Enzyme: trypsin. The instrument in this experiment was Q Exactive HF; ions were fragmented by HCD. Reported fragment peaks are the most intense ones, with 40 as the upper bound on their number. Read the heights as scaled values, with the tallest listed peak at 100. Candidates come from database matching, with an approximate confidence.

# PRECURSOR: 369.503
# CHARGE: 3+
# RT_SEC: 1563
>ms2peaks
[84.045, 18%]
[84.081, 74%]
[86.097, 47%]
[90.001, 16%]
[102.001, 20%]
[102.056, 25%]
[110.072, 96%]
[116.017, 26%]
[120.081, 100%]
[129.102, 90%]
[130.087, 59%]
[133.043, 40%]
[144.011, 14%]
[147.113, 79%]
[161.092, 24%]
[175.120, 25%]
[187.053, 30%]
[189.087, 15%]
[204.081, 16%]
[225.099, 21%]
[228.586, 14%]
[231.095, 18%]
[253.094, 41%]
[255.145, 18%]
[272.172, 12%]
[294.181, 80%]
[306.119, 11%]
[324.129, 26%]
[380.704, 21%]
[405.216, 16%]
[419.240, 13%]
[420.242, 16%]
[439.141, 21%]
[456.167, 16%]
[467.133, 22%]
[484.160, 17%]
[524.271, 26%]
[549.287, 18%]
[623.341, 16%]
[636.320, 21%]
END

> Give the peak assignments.
y1 147.113; y2 294.181; y4 524.271; y5 623.341; y6^2+ 380.704; b4 484.160; y1-H2O 129.102; y1-NH3 130.087; y3-H2O 405.216; a1 133.043; a2 204.081; a4 456.167; int. DH-CO 225.099; int. DH 253.094; int. ADH 324.129; imm(E-H2O) 84.045; imm(K-NH3) 84.081; imm(E) 102.056; imm(H) 110.072; imm(F) 120.081

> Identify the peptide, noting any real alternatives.
1) C(+57.02)ADHVTEFK - 0.99

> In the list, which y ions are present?
y1, y2, y4, y5 and y6.

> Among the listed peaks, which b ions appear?
b4.